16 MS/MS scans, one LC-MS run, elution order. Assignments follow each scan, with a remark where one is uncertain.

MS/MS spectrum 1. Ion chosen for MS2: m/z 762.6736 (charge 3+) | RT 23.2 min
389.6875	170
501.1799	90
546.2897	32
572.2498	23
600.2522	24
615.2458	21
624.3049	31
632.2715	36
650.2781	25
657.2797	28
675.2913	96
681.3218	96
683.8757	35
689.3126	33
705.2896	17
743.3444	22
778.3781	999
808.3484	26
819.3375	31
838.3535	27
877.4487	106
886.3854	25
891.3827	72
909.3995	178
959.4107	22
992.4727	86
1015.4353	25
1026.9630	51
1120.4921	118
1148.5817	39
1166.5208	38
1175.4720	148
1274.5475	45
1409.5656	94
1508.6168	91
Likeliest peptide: AYGSGKEDTPNC(pam)DVPGFENSK
Certainty: 40%
Close rivals: other [60%]
Precursor neutral mass: 2284.999 Da
Fragment assignments: 624.3049 = y5+; 681.3218 = y6+; 778.3781 = y7+; 389.6875 = y7++; 877.4487 = y8+; 992.4727 = y9+; 1166.5208 = y10+; 689.3126 = y12++; 808.3484 = b8+; 909.3995 = b9+; 1120.4921 = b11+; 1409.5656 = b13+; 705.2896 = b13++; 1508.6168 = b14+; 632.2715 = y11-NH3++; 891.3827 = b9-H2O+; 501.1799 = internal-PNC(pam)D

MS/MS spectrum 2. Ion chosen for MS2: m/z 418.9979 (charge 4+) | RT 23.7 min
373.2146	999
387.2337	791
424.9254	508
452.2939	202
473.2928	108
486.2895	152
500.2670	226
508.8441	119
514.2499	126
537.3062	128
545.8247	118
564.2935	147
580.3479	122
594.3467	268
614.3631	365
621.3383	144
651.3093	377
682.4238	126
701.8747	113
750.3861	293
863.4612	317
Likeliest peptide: (fo)-DLKEHVIKPVIPEK
Certainty: 85%
Close rivals: other [15%]
Calculated monoisotopic mass: 1671.9560 Da
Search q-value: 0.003
Precursor neutral mass: 1671.962 Da
Fragment assignments: 373.2146 = y3+; 486.2895 = y4+; 682.4238 = y6+; 514.2499 = b4+; 651.3093 = b5+; 750.3861 = b6+; 863.4612 = b7+; 594.3467 = b10++

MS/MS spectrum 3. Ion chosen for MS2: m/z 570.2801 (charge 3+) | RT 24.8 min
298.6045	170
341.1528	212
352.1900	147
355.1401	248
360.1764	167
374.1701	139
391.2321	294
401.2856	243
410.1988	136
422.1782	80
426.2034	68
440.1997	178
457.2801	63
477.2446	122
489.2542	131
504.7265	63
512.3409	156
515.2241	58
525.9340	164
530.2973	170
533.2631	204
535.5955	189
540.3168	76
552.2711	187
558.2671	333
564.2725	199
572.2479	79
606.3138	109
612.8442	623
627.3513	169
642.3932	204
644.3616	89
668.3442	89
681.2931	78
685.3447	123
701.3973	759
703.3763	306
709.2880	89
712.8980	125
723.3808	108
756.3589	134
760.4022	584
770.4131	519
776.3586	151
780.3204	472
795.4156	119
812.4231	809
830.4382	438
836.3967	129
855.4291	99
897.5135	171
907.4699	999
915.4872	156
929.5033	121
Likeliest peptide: NEGRDLAVEGNEIIR, carrying an aluminium ion in place of three protons (+23.958 Da) at an undetermined site
Certainty: 90%
Precursor neutral mass: 1707.818 Da
Fragment assignments: 401.2856 = y3+; 644.3616 = y5+; 701.3973 = y6+; 830.4382 = y7+; 929.5033 = y8+; 298.6045 = b5++; 709.2880 = b6+; 355.1401 = b6++; 780.3204 = b7+; 440.1997 = b8++; 504.7265 = b9++; 627.3513 = y5-NH3+; 812.4231 = y7-H2O+; 606.3138 = y11-NH3++; 681.2931 = a6+; 564.2725 = prec-H2O+++

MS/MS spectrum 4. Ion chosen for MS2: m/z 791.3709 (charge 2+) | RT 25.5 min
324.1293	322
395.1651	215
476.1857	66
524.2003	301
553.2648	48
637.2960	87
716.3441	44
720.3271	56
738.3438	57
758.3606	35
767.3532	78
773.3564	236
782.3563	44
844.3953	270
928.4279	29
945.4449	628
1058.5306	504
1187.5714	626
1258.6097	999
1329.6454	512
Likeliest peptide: (fo)-SHAAELTAGYYNTR
Certainty: 80%
Close rivals: S(fo)HAAELTAGYYNTR [5%]
Precursor neutral mass: 1580.727 Da
Fragment assignments for the first candidate: 716.3441 = y5+; 773.3564 = y6+; 844.3953 = y7+; 945.4449 = y8+; 1058.5306 = y9+; 1187.5714 = y10+; 1258.6097 = y11+; 1329.6454 = y12+; 324.1293 = b3+; 395.1651 = b4+; 637.2960 = b6+; 738.3438 = b7+; 928.4279 = y8-NH3+; 720.3271 = b7-H2O+; 782.3563 = prec-H2O++

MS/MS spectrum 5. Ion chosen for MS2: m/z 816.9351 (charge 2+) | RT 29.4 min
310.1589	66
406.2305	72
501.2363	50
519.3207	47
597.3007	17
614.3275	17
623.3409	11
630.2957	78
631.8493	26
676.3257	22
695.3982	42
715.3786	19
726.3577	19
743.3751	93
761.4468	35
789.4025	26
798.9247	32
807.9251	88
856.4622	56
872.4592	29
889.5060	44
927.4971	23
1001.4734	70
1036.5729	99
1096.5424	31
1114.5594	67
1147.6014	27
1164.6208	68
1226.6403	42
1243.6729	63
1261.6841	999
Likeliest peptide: (fo)-TNKPQFQEIIASTK
Certainty: 70%
Close rivals: T(fo)NKPQFQEIIASTK [15%]
Precursor neutral mass: 1631.856 Da
Fragment assignments for the first candidate: 406.2305 = y4+; 519.3207 = y5+; 761.4468 = y7+; 889.5060 = y8+; 1036.5729 = y9+; 1164.6208 = y10+; 1261.6841 = y11+; 695.3982 = y12++; 597.3007 = b5+; 1001.4734 = b8+; 501.2363 = b8++; 1114.5594 = b9+; 614.3275 = b10++; 1147.6014 = y10-NH3+; 1243.6729 = y11-H2O+; 726.3577 = b6-H2O+; 1096.5424 = b9-H2O+; 807.9251 = prec-H2O++; 630.2957 = internal-PQFQE; 743.3751 = internal-PQFQEI

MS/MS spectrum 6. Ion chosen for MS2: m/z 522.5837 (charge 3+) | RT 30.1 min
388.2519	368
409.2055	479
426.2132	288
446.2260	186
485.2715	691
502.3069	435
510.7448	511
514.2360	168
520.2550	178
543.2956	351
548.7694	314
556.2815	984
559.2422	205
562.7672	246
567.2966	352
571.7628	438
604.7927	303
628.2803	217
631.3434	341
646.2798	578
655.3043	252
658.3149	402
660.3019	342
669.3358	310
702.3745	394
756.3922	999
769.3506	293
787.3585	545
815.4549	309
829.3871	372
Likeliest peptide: EVELEDPVENIGAK with an aluminium ion in place of three protons (+23.958 Da) (unlocalised)
Certainty: 40%
Close rivals: DSNKNSYSIFFDK via the M+1 peak [25%]; other [35%]
Precursor neutral mass: 1564.729 Da
Fragment assignments for the first candidate: 388.2519 = y4+; 502.3069 = y5+; 655.3043 = y6+; 426.2132 = y8++; 604.7927 = y11++; 485.2715 = y5-NH3+; 660.3019 = y12-H2O++

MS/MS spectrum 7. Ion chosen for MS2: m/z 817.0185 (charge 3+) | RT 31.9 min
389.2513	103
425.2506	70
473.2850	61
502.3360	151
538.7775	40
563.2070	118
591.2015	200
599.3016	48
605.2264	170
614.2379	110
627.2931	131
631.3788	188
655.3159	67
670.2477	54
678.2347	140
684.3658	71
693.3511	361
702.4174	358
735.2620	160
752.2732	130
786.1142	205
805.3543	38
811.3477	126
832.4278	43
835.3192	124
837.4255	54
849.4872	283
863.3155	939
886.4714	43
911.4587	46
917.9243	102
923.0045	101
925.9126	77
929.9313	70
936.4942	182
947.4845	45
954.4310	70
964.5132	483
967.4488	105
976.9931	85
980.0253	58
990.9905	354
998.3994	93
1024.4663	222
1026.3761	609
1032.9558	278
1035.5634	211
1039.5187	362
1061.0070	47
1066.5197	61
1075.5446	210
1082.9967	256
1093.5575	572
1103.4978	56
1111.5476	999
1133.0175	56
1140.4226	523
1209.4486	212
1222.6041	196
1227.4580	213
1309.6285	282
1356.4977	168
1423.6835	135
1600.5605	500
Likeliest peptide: C(pyrocam)FYHSGQYNSEEDFAELNKK
Certainty: 70%
Close rivals: other [30%]
Precursor neutral mass: 2448.034 Da
Fragment assignments: 389.2513 = y3+; 502.3360 = y4+; 631.3788 = y5+; 702.4174 = y6+; 849.4872 = y7+; 425.2506 = y7++; 964.5132 = y8+; 1093.5575 = y9+; 1222.6041 = y10+; 1309.6285 = y11+; 655.3159 = y11++; 1423.6835 = y12+; 929.9313 = y16++; 591.2015 = b4+; 678.2347 = b5+; 735.2620 = b6+; 863.3155 = b7+; 1026.3761 = b8+; 1140.4226 = b9+; 1227.4580 = b10+; 614.2379 = b10++; 1356.4977 = b11+; 1600.5605 = b13+; 947.4845 = y8-NH3+; 1075.5446 = y9-H2O+; 1209.4486 = b10-H2O+; 605.2264 = b10-H2O++; 670.2477 = b11-NH3++; 563.2070 = a4+; 835.3192 = a7+; 811.3477 = prec-NH3+++

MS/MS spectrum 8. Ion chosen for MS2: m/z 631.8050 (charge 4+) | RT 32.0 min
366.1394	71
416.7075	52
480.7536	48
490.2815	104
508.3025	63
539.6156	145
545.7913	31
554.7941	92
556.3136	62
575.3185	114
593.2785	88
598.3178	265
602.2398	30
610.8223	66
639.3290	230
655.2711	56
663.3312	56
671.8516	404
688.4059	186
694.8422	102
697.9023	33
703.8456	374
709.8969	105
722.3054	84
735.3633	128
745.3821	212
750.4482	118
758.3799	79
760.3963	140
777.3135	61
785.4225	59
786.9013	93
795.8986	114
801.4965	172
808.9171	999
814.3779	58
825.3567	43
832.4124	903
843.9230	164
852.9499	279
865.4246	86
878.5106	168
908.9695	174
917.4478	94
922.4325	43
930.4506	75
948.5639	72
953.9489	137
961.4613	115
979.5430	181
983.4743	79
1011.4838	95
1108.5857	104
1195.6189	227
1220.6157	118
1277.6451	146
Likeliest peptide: TVGGGDDAFNTFFSETGAGK(cam)HVPR
Certainty: 35%
Close rivals: other [65%]
Precursor neutral mass: 2523.191 Da
Fragment assignments: 508.3025 = y4+; 750.4482 = y6+; 878.5106 = y8+; 979.5430 = y9+; 490.2815 = y9++; 1108.5857 = y10+; 554.7941 = y10++; 1195.6189 = y11+; 598.3178 = y11++; 671.8516 = y12++; 745.3821 = y13++; 795.8986 = y14++; 602.2398 = b7+; 545.7913 = y10-H2O++; 663.3312 = y12-NH3++; 786.9013 = y14-H2O++; 843.9230 = y15-H2O++; 917.4478 = y16-H2O++; 655.2711 = b8-H2O+

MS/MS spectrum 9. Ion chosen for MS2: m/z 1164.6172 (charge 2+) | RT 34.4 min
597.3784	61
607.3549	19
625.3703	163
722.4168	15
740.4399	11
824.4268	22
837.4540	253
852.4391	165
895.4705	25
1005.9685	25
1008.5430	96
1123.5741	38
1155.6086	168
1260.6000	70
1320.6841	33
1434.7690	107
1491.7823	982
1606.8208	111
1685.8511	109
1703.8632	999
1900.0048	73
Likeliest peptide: KGVSGPVPN(deam)GPTLDIASSLYQAR
Certainty: 90%
Calculated monoisotopic mass: 2327.2121 Da
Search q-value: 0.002
Precursor neutral mass: 2327.220 Da
Fragment assignments: 824.4268 = y7+; 895.4705 = y8+; 1008.5430 = y9+; 1123.5741 = y10+; 1434.7690 = y13+; 1491.7823 = y14+; 1606.8208 = y15+; 1703.8632 = y16+; 852.4391 = y16++; 1900.0048 = y18+; 625.3703 = b7+; 722.4168 = b8+; 837.4540 = b9+; 1320.6841 = b14+; 1685.8511 = y16-H2O+; 607.3549 = b7-H2O+; 597.3784 = a7+; 1155.6086 = prec-H2O++

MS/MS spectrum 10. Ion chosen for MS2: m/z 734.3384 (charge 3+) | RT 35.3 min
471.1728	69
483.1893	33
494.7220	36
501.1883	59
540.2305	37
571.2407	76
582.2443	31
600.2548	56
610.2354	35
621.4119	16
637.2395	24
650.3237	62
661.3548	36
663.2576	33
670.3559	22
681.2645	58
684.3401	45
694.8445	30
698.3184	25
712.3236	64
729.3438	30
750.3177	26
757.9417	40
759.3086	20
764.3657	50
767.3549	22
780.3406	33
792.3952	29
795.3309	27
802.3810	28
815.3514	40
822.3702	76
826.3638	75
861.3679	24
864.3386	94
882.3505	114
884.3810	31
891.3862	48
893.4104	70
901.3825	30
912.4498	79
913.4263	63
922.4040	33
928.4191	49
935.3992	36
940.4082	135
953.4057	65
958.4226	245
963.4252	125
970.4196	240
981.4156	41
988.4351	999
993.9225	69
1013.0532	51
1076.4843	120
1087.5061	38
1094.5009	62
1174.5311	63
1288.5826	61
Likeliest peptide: none found
Precursor neutral mass: 2199.993 Da

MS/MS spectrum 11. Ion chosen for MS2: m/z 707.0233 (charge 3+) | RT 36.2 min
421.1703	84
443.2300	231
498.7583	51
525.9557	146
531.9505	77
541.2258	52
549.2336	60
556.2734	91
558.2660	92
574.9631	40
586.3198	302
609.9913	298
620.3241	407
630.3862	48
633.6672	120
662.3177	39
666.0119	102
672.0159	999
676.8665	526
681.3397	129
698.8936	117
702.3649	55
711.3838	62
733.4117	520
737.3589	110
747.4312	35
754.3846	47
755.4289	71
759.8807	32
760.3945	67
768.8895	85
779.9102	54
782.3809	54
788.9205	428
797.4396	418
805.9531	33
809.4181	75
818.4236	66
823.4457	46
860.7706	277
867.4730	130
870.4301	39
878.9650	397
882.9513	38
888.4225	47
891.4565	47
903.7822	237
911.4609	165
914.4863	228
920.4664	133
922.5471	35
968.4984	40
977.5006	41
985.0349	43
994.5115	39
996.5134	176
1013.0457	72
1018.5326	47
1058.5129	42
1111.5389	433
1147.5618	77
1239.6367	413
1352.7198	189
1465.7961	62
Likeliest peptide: unassigned
Precursor neutral mass: 2118.048 Da

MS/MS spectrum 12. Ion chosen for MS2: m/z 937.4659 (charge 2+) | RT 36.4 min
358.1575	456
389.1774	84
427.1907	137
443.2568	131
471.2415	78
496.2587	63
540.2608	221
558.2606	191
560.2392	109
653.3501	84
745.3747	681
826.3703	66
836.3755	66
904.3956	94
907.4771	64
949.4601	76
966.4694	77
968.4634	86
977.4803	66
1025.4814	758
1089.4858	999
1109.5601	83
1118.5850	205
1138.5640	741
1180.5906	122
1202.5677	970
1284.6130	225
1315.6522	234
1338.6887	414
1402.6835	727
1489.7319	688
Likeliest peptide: IEDISIIGQNFM(ox)TGYR via the M+1 peak
Certainty: 90%
Calculated monoisotopic mass: 1871.9087 Da
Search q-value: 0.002
Precursor neutral mass: 1872.917 Da (M+1 peak)
Fragment assignments: 496.2587 = y4+; 904.3956 = y7+; 1089.4858 = y9+; 1202.5677 = y10+; 1315.6522 = y11+; 1402.6835 = y12+; 358.1575 = b3+; 471.2415 = b4+; 968.4634 = y8-CH4SO+; 1025.4814 = y9-CH4SO+; 1138.5640 = y10-CH4SO+; 1338.6887 = y12-CH4SO+; 540.2608 = b5-H2O+; 653.3501 = b6-H2O+

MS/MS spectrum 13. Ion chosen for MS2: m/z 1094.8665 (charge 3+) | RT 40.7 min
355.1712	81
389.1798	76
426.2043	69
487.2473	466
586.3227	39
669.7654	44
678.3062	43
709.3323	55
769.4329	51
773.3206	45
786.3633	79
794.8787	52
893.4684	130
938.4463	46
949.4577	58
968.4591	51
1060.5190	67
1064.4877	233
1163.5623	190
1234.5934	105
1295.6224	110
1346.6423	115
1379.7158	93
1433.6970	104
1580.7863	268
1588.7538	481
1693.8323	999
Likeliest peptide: AINTGWLHPSIN(deam)QFNPEQAVDFDTVPNEK
Certainty: 70%
Close rivals: AINTGWLHPSINQ(deam)FNPEQAVDFDTVPNEK [10%]; other [20%]
Precursor neutral mass: 3281.578 Da
Fragment assignments for the first candidate: 487.2473 = y4+; 586.3227 = y5+; 949.4577 = y8+; 1064.4877 = y9+; 1163.5623 = y10+; 1234.5934 = y11+; 1588.7538 = y14+; 794.8787 = y14++; 893.4684 = b8+; 1433.6970 = b13+; 1580.7863 = b14+; 1060.5190 = b19++; 786.3633 = y14-NH3++

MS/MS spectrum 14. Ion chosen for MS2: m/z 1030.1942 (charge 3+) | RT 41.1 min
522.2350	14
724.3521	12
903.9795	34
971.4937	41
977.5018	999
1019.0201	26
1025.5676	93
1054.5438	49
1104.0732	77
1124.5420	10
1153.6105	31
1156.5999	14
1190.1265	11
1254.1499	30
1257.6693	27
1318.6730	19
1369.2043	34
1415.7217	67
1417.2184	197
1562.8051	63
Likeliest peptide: ASPPTEEAVVATEPLTREDLIAYLASGC(cam)K
Certainty: 90%
Calculated monoisotopic mass: 3087.5434 Da
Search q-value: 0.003
Precursor neutral mass: 3087.561 Da
Fragment assignments: 522.2350 = y5+; 903.9795 = y16++; 1019.0201 = y18++; 1054.5438 = y19++; 1104.0732 = y20++; 1153.6105 = y21++; 1417.2184 = y26++; 977.5018 = y27+++

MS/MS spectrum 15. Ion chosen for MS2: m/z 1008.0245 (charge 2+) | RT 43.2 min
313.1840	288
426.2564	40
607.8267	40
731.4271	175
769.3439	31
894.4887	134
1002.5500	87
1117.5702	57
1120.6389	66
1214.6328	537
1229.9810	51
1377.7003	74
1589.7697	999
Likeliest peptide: ALQLPDYPN(deam)ANELESVLK
Certainty: 85%
Close rivals: ALQLPDYPNAN(deam)ELESVLK [5%]
Calculated monoisotopic mass: 2014.0259 Da
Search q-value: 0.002
Precursor neutral mass: 2014.034 Da
Fragment assignments for the first candidate: 1002.5500 = y9+; 1117.5702 = y10+; 1214.6328 = y11+; 607.8267 = y11++; 1377.7003 = y12+; 1589.7697 = y14+; 313.1840 = b3+

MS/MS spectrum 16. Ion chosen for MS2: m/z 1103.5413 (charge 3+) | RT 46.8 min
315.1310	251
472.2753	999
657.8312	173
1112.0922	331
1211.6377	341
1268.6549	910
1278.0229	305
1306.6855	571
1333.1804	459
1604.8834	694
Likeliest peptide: AENEAEEGGPTVTESDIQ(deam)HIVATWTGIPVEK
Certainty: 20%
Close rivals: AENEAEEGGPTVTESDIQHIVATWTGIPVEK via the M+1 peak [20%]; other [60%]
Precursor neutral mass: 3307.602 Da
Fragment assignments for the first candidate: 472.2753 = y4+; 1211.6377 = y22++; 1268.6549 = y24++; 1333.1804 = y25++; 315.1310 = b3+

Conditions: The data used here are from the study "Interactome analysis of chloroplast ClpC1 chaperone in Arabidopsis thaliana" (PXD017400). Origin (species): Arabidopsis thaliana. Recorded for this sample: material: rosette leaf, StrepTactin affinity eluate. Cleaved with trypsin. Tandem mass spectra were obtained on Q Exactive.